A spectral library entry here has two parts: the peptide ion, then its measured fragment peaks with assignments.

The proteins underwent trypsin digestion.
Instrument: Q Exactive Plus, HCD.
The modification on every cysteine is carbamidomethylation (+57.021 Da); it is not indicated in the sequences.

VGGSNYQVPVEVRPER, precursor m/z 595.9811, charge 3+
101.072 18 Q immonium
110.072 17
120.081 62
129.103 44 a2
130.087 13
136.076 100 Y immonium
143.082 18
143.118 58
147.113 17
157.097 42 b2
169.098 25
171.113 35
173.129 13
175.119 70 y1
183.113 14
188.103 17
200.140 27
201.124 13
202.083 18 SN internal
204.135 22
214.119 22 b3
215.139 13
216.098 25
219.113 16
243.134 16
292.128 29 YQ internal
401.218 15 y3
491.279 66 y8++
540.813 33 y9++
604.842 19 y10++
605.342 20 y10++ 13C
656.383 14 y5
686.367 23 y11++
774.417 26
843.936 32 y15++
876.421 16
907.461 16
964.512 18 y8-NH3
977.471 20
981.542 21 y8
How sure: 0.99

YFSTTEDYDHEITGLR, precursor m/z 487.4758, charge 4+
102.056 21 E immonium
110.072 21 H immonium
120.081 100 F immonium
129.103 8
130.050 6
136.076 52 Y immonium
147.113 8
159.113 7
169.134 12
175.119 15 y1
183.113 15
187.108 5
187.144 6 IT-CO internal
197.129 10 IT-H2O internal
201.124 40
211.108 7
215.140 9 IT internal
218.152 6
229.118 14
242.150 6
251.103 7
253.093 5 DH internal
283.145 19 a2
289.186 11
299.700 16
310.214 6
311.139 10 b2
345.225 10 y3
381.249 7
402.271 11
413.234 7 y7++
446.273 14 y4
490.251 5
501.342 7
559.358 11 y5
598.393 33
609.790 6 y10++
688.399 15 y6
734.419 7
745.459 10
How sure: 0.99

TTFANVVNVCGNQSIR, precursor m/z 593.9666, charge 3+
112.076 11
120.081 67 F immonium
129.103 12
130.087 47
133.043 42 C(cam) immonium
136.076 17
157.098 17
159.077 11
169.098 14
175.108 37 a2
175.119 42 y1
185.093 16 b2-H2O
186.088 17 AN internal
186.124 43 NV-CO internal
203.103 35 b2
214.119 54 NV internal
219.114 10 FA internal
285.156 14 ANV internal
288.203 10 y2
313.187 13 NVV internal
332.161 17 b3-H2O
333.156 31 FAN internal
375.236 25 y3
404.230 10
432.226 14 FANV internal
486.271 10 y4-NH3
503.297 18 y4
517.242 12 b5-H2O
535.252 13 b5
599.281 16
600.309 14 y5-NH3
616.308 14 b6-H2O
617.302 21
634.322 23 b6
674.360 86 y6
817.364 13 y7-NH3
834.390 100 y7
933.451 24 y8
1047.502 36 y9
1146.562 12 y10
How sure: 0.99

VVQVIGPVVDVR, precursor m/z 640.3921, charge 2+
101.072 24 Q immonium
110.072 12
120.081 15
129.103 11
130.087 9
133.043 5
136.076 100
147.113 10
159.092 4
171.150 19 a2
175.119 13 y1
178.978 4
183.113 8
187.144 4
199.145 15 b2
200.139 12 VQ-CO internal
201.123 7
210.123 4
215.139 5
225.749 5
228.136 19 VQ internal
233.095 4
248.160 11
257.161 4 y2-NH3
274.188 41 y2
284.124 4
298.177 4
305.149 14
327.203 39 b3
382.216 5
426.269 10 b4
444.282 4
619.979 4
684.405 15 y6
741.425 30 y7
854.511 21 y8
900.477 6
953.576 9 y9
1015.606 4
1081.624 5
How sure: 0.99

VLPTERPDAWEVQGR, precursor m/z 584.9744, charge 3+
101.072 16 Q immonium
102.056 16 E immonium
120.081 75
129.102 40
130.065 20
130.086 17
136.076 51
147.113 29
157.098 14
158.092 14 y1-NH3
159.092 39 W immonium
171.113 17
173.129 20
175.119 24 y1
185.165 100 a2
186.088 16
199.108 15
199.181 78
201.123 31
204.135 18
213.088 21
213.159 21 b2
221.128 22
227.176 59
243.133 20
249.124 18
442.266 20
459.265 27 y4
588.313 14 y5
696.332 21 PTERPD internal
713.390 16
714.382 35
721.384 14
722.359 17 y12++
767.366 14
770.872 32 y13++
771.383 36 y13++ 13C
808.409 14
845.421 18 y7
1057.505 17 y9
How sure: 0.99

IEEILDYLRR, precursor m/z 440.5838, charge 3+
102.056 26 E immonium
112.087 17 R-NH3 immonium
123.176 4
129.066 6
136.076 9 Y immonium
158.092 5 y1-NH3
170.118 5
175.119 56 y1
195.078 4
197.129 15
213.088 4
215.139 100 a2
231.098 13 EE-CO internal
241.082 10 EE-H2O internal
243.134 34 b2
255.144 5
259.092 36 EE internal
268.181 4
304.187 55 y4++
314.196 6 y2-NH3
361.699 6 y5++
372.178 9 b3
418.244 7 y6++
427.277 6 y3-NH3
474.784 12 y7++
530.301 16 y8-H2O++
539.306 20 y8++
590.342 11 y4-NH3
594.823 16 y9-H2O++
598.839 5
603.826 30 y9++
607.367 11 y4
679.382 5
705.370 16 y5-NH3
818.452 17 y6-NH3
835.492 6 y6
1330.623 5
How sure: 0.99